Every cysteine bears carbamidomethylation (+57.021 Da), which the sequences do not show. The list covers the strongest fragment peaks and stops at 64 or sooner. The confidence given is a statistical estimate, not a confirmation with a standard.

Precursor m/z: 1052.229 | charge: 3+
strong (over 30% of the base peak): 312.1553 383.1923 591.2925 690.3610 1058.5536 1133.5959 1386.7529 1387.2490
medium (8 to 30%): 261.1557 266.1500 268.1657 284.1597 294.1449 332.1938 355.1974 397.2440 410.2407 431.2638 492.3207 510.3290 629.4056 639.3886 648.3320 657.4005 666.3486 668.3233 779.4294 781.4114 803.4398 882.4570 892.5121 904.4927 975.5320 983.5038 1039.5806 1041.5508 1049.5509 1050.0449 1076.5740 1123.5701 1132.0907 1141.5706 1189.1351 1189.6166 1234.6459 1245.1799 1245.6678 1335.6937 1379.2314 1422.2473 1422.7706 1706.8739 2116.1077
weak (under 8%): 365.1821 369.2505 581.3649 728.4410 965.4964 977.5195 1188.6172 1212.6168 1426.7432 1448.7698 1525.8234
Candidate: DPVAPSVLLFPPSKEELTTGTATIVCVANK (confidence 99%)
PTMs: only the fixed ones
Formula: C141H232N34O45S
Calculated mass: 3153.6632 Da
Bond coverage: 19 of 29
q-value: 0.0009
Peptide ends: one end was not made by the enzyme
Residues the ladder does not order: D1-V3, P5-V7, P11-E16, N29-K30
Interpreted peaks:
261.1557 → y2
268.1657 → internal-PVA
284.1597 → a3
294.1449 → b3-H2O
312.1553 → b3
332.1938 → y3
355.1974 → a4
365.1821 → b4-H2O
383.1923 → b4
397.2440 → internal-PSVL
410.2407 → internal-PPSK
431.2638 → y4
510.3290 → internal-PSVLL
591.2925 → y5
648.3320 → b7-H2O
657.4005 → internal-PSVLLF
666.3486 → b7
668.3233 → internal-PPSKEE
690.3610 → y6
779.4294 → b8
803.4398 → y7
892.5121 → b9
904.4927 → y8
975.5320 → y9
1039.5806 → b10
1049.5509 → y20-H2O²⁺
1050.0449 → y20-NH3²⁺
1058.5536 → y20²⁺
1076.5740 → y10
1123.5701 → y21-NH3²⁺
1132.0907 → y21²⁺
1133.5959 → y11
1188.6172 → y22²⁺
1234.6459 → y12
1245.1799 → y23²⁺
1335.6937 → y13
1386.7529 → y26²⁺
1387.2490 → y26²⁺ 13C
1422.2473 → y27²⁺
1448.7698 → y14
1706.8739 → b16
2116.1077 → y20

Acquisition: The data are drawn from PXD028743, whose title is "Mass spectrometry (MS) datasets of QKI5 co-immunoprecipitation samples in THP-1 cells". The sample is from Homo sapiens. Conditions of this sample: strain: THP-1; material: nuclear lysate; treatment: anti-QKI5 immunoprecipitation. Proteolytic enzyme: trypsin. Precursors were fragmented using HCD; instrument: Q Exactive.